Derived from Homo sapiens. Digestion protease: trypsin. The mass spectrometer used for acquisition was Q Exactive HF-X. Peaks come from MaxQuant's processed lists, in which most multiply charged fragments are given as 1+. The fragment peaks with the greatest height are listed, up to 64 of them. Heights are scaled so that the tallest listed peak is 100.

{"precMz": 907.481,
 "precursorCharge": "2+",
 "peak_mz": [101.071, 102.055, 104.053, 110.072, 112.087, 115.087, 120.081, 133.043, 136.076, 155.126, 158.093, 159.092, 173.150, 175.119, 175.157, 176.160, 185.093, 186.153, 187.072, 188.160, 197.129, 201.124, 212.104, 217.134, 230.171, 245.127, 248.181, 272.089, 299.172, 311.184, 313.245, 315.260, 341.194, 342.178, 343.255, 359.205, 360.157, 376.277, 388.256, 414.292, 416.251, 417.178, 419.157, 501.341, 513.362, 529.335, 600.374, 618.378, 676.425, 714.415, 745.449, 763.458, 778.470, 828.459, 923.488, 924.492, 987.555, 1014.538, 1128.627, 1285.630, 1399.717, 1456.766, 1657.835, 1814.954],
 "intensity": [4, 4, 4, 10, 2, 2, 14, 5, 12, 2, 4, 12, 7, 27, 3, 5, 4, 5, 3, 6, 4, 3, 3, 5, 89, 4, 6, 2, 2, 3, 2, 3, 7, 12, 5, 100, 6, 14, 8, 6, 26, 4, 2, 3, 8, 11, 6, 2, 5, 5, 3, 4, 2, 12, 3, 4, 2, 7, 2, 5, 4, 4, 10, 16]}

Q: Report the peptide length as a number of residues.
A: It contains 13 residues.

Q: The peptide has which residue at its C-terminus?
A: That is arginine (R).

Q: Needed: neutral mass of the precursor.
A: A neutral mass of 1812.947 Da follows from (m/z − 1.00728) × 2.

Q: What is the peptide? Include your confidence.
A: (tmt)-WIANNWINVDPSR
Chance of being right: 0.99

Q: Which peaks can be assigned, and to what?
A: 112.087: imm. R-NH3 | 158.093: y1-NH3 | 159.092: imm. W | 175.119: y1 | 185.093: internal-PS | 230.171: tag ion | 245.127: y2-NH3 | 299.172: internal-IAN | 341.194: y3-H2O | 342.178: y3-NH3 | 359.205: y3 | 388.256: a1 | 416.251: b1 | 501.341: a2 | 529.335: b2 | 600.374: b3 | 714.415: b4 | 828.459: b5 | 1014.538: b6 | 1285.630: y11

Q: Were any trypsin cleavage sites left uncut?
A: None present.

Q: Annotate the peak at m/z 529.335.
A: The annotation at m/z 529.335 is b2, which stands for the first 2 residues (WI), charge 1+.